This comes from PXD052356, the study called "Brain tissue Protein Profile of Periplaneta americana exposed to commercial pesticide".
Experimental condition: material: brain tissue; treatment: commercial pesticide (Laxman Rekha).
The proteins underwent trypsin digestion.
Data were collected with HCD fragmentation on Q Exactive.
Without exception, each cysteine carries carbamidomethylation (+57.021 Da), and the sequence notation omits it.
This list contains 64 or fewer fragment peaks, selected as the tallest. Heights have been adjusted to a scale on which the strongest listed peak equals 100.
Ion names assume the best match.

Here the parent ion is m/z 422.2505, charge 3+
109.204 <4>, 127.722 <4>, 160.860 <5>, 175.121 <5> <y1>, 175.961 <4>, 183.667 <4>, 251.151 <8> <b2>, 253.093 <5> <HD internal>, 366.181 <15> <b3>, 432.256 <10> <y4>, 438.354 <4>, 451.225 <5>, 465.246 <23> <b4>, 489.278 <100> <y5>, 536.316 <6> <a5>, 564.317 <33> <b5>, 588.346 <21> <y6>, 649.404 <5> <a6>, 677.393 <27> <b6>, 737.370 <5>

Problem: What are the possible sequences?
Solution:
* IHDVVLVGGSIR (99%)